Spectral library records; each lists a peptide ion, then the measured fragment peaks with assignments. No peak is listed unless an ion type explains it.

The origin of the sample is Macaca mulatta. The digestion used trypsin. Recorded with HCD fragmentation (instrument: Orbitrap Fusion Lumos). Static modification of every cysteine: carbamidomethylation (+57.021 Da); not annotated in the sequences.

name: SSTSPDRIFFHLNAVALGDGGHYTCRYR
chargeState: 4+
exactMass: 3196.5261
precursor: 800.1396
msms:
  - [905.427, 100, "y(16)^2"]
  - [585.268, 84, "y(9)^2"]
  - [1138.555, 78, "b(10)"]
  - [763.353, 56, "y(13)^2"]
  - [638.310, 50, "b(11)^2"]
  - [961.969, 49, "y(17)^2"]
  - [751.875, 35, "b(13)^2"]
  - [812.888, 34, "y(14)^2"]
  - [848.406, 33, "y(15)^2"]
  - [787.393, 28, "b(14)^2"]
  - [795.884, 25, "parent-NH3^4"]
  - [796.134, 23, "parent-NH3^4 iso1"]
  - [694.853, 20, "b(12)^2"]
  - [991.486, 18, "b(9)"]
  - [671.293, 16, "y(11)^2"]
  - [727.834, 16, "y(12)^2"]
  - [1275.618, 13, "b(11)"]
  - [896.919, 12, "y(16)-NH3^2"]
  - [1110.555, 11, "a(10)"]
  - [837.427, 11, "b(15)^2 iso1"]
  - [945.801, 11, "y(24)^3"]
  - [836.930, 9, "b(15)^2"]
  - [795.633, 8, "parent-H2O^4"]
  - [687.333, 7, "y(18)^3"]
  - [872.445, 7, "b(16)^2"]
  - [953.450, 7, "y(17)-NH3^2"]
  - [1015.012, 7, "b(19)^2"]
  - [754.844, 6, "y(13)-NH3^2"]
  - [629.312, 6, "b(11)-H2O^2"]
  - [844.412, 6, "b(8)"]
  - [974.820, 6, "y(25)^3"]
  - [345.140, 6, "b(4)-H2O"]
  - [1030.495, 5, "y(18)^2"]
  - [175.119, 5, "y(1)"]
  - [175.071, 4, "b(2)"]
  - [569.781, 4, "b(10)^2"]
  - [258.107, 4, "b(3)-H2O"]
  - [299.172, 4, "int(LNA)"]
Chance of being right: 99%

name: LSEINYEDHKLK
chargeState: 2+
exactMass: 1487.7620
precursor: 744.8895
msms:
  - [1046.527, 100, "y(8)"]
  - [312.156, 80, "b(3)-H2O"]
  - [330.167, 52, "b(3)"]
  - [932.484, 45, "y(7)"]
  - [1159.613, 42, "y(9)"]
  - [525.352, 34, "y(4)"]
  - [769.419, 33, "y(6)"]
  - [183.113, 33, "b(2)-H2O"]
  - [201.124, 25, "b(2)"]
  - [736.383, 24, "parent-NH3^2"]
  - [260.197, 23, "y(2)"]
  - [688.347, 22, "y(11)^2"]
  - [1029.499, 21, "y(8)-NH3"]
  - [1288.657, 20, "y(10)"]
  - [129.102, 19, "y(1)-H2O"]
  - [644.831, 19, "y(10)^2"]
  - [640.380, 18, "y(5)"]
  - [173.128, 17, "a(2)"]
  - [1229.583, 17, "b(10)"]
  - [388.293, 17, "y(3)"]
  - [580.313, 16, "y(9)^2"]
  - [735.882, 16, "parent-H2O^2"]
  - [147.113, 15, "y(1)"]
  - [217.082, 14, "int(SE)"]
  - [266.161, 13, "int(HK)"]
  - [523.772, 12, "y(8)^2"]
  - [1375.682, 12, "y(11)"]
  - [1028.518, 12, "y(8)-H2O"]
  - [635.827, 11, "y(10)-H2O^2"]
  - [130.086, 10, "y(1)-NH3"]
  - [199.072, 10, "int(SE-H2O)"]
  - [679.839, 10, "y(11)-NH3^2"]
  - [679.339, 10, "y(11)-H2O^2"]
  - [1141.595, 8, "y(9)-H2O"]
  - [228.134, 8, "int(IN)"]
Chance of being right: 99%

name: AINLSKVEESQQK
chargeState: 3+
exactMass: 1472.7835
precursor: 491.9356
msms:
  - [157.134, 100, "a(2)"]
  - [645.340, 64, "y(11)^2"]
  - [847.416, 32, "y(7)"]
  - [200.140, 27, "int(IN-CO)"]
  - [1062.538, 24, "y(9)"]
  - [531.776, 23, "y(9)^2"]
  - [748.348, 21, "y(6)"]
  - [185.129, 20, "b(2)"]
  - [636.828, 19, "y(11)-NH3^2"]
  - [129.102, 17, "y(1)-H2O"]
  - [228.135, 15, "int(IN)"]
  - [588.318, 12, "y(10)^2"]
  - [216.135, 12, "int(SK)"]
  - [975.511, 11, "y(8)"]
  - [619.306, 10, "y(5)"]
  - [490.263, 10, "y(4)"]
  - [299.172, 8, "b(3)"]
  - [636.336, 7, "y(11)-H2O^2"]
  - [147.113, 6, "y(1)"]
  - [275.172, 5, "y(2)"]
  - [315.168, 5, "int(NLS)"]
  - [488.260, 5, "y(8)^2"]
  - [258.146, 4, "y(2)-NH3"]
  - [130.087, 3, "y(1)-NH3"]
  - [730.334, 3, "y(6)-H2O"]
  - [257.162, 3, "y(2)-H2O"]
Chance of being right: 99%